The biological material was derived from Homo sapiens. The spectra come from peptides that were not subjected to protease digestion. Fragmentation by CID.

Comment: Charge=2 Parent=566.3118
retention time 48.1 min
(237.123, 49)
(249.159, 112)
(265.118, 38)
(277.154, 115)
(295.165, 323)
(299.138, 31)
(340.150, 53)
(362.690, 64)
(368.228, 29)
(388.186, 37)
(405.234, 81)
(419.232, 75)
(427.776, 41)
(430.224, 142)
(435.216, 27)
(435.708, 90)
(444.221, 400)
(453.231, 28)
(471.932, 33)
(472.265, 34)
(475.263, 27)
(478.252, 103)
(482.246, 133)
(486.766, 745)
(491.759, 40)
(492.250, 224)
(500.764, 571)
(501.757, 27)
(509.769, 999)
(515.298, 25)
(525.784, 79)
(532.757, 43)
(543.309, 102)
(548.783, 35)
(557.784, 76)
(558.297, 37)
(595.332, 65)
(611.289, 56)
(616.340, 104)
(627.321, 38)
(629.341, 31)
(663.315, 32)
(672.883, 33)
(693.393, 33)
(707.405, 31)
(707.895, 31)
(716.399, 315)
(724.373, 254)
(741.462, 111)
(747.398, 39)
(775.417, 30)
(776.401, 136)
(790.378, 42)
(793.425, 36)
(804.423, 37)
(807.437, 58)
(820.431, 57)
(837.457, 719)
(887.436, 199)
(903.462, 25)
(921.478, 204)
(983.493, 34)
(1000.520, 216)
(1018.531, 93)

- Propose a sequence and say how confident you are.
  - LPNNRELYI: 0.99

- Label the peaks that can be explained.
  295.165 is y(2); 693.393 is y(5); 807.437 is y(6); 921.478 is y(7); 1018.531 is y(8); 509.769 is y(8) 2+; 595.332 is b(5); 724.373 is b(6); 362.690 is b(6) 2+; 837.457 is b(7); 419.232 is b(7) 2+; 1000.520 is b(8); 500.764 is b(8) 2+; 277.154 is y(2)-H2O; 903.462 is y(7)-H2O; 820.431 is b(7)-NH3; 983.493 is b(8)-NH3; 491.759 is b(8)-H2O 2+; 492.250 is b(8)-NH3 2+; 482.246 is internal PNNR; 611.289 is internal PNNRE

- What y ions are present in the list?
  y2, y5, y6, y7 and y8.

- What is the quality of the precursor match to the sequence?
  The calculated m/z equals 566.3115; accordingly, the error equals +0.6 ppm.

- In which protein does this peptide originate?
  Eukaryotic initiation factor 4A-III (EIF4A3, P38919), residues 354 to 362.